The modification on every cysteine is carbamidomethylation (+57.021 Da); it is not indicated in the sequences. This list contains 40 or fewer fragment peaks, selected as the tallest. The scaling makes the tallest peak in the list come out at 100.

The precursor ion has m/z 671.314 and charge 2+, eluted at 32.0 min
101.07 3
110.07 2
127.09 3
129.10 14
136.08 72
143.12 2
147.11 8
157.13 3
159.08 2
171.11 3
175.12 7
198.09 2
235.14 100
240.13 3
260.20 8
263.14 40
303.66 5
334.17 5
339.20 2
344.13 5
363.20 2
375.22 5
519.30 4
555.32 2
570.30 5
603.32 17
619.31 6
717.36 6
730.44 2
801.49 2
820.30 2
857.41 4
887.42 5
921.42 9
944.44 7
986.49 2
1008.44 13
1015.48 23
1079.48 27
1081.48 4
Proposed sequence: YVASGM(+15.99)NPMDLK - confident
Mods: oxidation on M6
Molecular formula: C57H92N14O19S2
Calculated monoisotopic mass: 1340.6105 Da
Explained intensity: 83%
Measured neutral mass: 1340.613 Da
Stretches of unproven order: Y1-V2, G5-M6, P8-M9
Annotated peaks: 129.10 y(1)-H2O, 136.08 Imm-Y, 143.12 internal VA-CO, 147.11 y(1), 159.08 internal AS, 171.11 internal VA, 235.14 a(2), 260.20 y(2), 263.14 b(2), 334.17 b(3), 344.13 internal PMD, 375.22 y(3), 603.32 y(5), 717.36 y(6), 921.42 y(8), 1008.44 y(9), 1015.48 y(10)-CH4SO, 1079.48 y(10)

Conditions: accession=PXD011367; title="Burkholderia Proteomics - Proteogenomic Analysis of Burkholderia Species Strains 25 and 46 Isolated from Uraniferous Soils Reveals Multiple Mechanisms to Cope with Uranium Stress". Source organism: Burkholderia sp. H5.7(2011). Conditions of this sample: strain: SRS-46; genome: SAMN08567954; material: cells; treatment: uranyl nitrate; dose: 1000 µM uranium; time: 1 day; medium: 4 M medium with 0.04% yeast extract. The enzyme used for digestion was trypsin. Run on Q Exactive.